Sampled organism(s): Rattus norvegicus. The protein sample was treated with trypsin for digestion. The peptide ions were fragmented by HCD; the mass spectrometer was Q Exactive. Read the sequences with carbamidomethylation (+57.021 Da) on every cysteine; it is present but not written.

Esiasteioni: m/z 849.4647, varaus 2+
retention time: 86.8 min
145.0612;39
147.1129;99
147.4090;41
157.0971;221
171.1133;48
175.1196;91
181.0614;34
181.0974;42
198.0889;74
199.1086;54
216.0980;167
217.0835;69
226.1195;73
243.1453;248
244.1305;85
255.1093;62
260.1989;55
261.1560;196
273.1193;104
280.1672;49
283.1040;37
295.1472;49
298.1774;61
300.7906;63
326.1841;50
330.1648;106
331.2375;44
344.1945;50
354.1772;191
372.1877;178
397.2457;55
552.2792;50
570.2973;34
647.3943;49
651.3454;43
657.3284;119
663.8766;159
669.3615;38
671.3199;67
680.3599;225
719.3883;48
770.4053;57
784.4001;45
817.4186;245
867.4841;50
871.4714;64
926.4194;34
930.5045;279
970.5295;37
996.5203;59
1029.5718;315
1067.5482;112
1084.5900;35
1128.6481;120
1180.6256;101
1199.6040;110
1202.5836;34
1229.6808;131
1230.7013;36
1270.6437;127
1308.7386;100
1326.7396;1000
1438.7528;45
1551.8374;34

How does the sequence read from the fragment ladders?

Taking the precursor at m/z 849.4647 with its charge of 2+, we get a neutral mass of 1696.915 Da.

y-ion ladder, read starting at the C-terminus, from H2O plus a proton (19.018):
y1 147.1129: +128.0951 = K
y2 260.1989: +113.0860 = L/I
y3 331.2375: +71.0386 = A
y? 680.3599: +349.1224 = a gap that this step does not resolve
y? 817.4186: +137.0587 = H
y? 930.5045: +113.0859 = L/I
y? 1029.5718: +99.0673 = V
y? 1128.6481: +99.0763 = V
y? 1229.6808: +101.0327 = T
y? 1326.7396: +97.0588 = P
Whole peptide (MH+) minus the last y ion: 371.18 = a gap that this step does not resolve

Series: b; read from: N-terminus; start: a proton (1.007):
b? 157.0971: +156.0898 = a gap that may be R, or G + V (this step gives no order)
b? 244.1305: +87.0334 = S
b? 372.1877: +128.0572 = Q
b? 570.2973: +198.1096 = a gap that may be P + T (this step gives no order)
b? 669.3615: +99.0642 = V
b? 1438.7528: +769.3913 = a gap that this step does not resolve
b? 1551.8374: +113.0846 = L/I
Whole peptide (MH+, less water) minus the last b ion: 128.07 = K

That gives <156.0898>SQPTVVLH<349.1224>ALK; these steps do not settle the rest. L is written for L/I.

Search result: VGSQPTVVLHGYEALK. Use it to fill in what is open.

VG weighs 156.090, for the gap of 156.0898.
GYE weighs 349.127, for the gap of 349.1224.
Its calculated mass is 1696.915 Da, and the precursor gives 1696.915.

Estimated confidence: 99%
Peak identities:
y1: 147.1129
y2: 260.1989
y3: 331.2375
y6: 680.3599
y7: 817.4186
y8: 930.5045
y9: 1029.5718
y10: 1128.6481
y11: 1229.6808
y12: 1326.7396
y12++: 663.8766
b2: 157.0971
b3: 244.1305
b4: 372.1877
b6: 570.2973
b7: 669.3615
b14: 1438.7528
b15: 1551.8374
y12-H2O: 1308.7386
y13-NH3++: 719.3883
b3-H2O: 226.1195
b4-H2O: 354.1772
b6-H2O: 552.2792
b7-H2O: 651.3454
a4: 344.1945
int. GS: 145.0612
int. PT-CO: 171.1133
int. PT-H2O: 181.0974
int. SQ-H2O: 198.0889
int. PT: 199.1086
int. SQ: 216.0980
int. GSQ-H2O: 255.1093
int. GSQ: 273.1193
int. PTV-H2O: 280.1672
int. PTV: 298.1774
int. PTVV: 397.2457